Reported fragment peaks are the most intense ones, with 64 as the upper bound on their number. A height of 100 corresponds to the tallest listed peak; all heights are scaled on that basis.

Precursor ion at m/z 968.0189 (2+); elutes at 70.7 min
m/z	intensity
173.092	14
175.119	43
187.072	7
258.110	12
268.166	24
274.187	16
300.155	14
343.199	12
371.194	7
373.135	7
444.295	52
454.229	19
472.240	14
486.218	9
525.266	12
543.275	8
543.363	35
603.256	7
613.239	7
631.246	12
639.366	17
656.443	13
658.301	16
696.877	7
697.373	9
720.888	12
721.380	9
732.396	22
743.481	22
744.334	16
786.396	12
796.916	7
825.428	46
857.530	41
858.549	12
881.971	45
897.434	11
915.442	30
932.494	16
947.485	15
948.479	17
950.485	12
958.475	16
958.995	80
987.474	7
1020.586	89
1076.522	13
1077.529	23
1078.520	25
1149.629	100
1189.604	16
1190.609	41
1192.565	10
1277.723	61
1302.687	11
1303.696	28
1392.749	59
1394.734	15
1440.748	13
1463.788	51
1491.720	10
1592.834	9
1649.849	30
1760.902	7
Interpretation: ATLGEADKEYNSIVGLVR (confidence 0.90)
Modified residues: none
Monoisotopic mass: 1934.0109 Da
Matched intensity: 71%
Backbone bonds with an ion: 16 of 17
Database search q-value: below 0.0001
Neutral mass: 1934.023 Da
Stretches of unproven order: G15-L16
Identified fragments: b2 = 173.092, y1 = 175.119, int. GE = 187.072, int. GEA = 258.110, b3-H2O = 268.166, y2 = 274.187, int. LGE = 300.155, b4 = 343.199, int. LGEA = 371.194, int. GEAD = 373.135, y4 = 444.295, b5-H2O = 454.229, b5 = 472.240, b6-H2O = 525.266, b6 = 543.275, y5 = 543.363, y11 2+ = 639.366, y6 = 656.443, b7 = 658.301, y12 2+ = 696.877, y12 2+ isotope = 697.373, y13 2+ = 732.396, y7 = 743.481, b8 = 786.396, y14 2+ = 796.916, y15 2+ = 825.428, y8 = 857.530, y16 2+ = 881.971, b9-H2O = 897.434, b9 = 915.442, y17 2+ = 932.494, y9 = 1020.586, y10 = 1149.629, y11 = 1277.723, y12 = 1392.749, y13 = 1463.788, b14 = 1491.720, y14 = 1592.834, y15 = 1649.849, b17 = 1760.902

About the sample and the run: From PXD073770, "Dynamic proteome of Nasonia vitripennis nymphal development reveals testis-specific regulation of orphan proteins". Sample: Nasonia vitripennis. Digestion of the proteins employed trypsin. Source instrument: Q Exactive HF.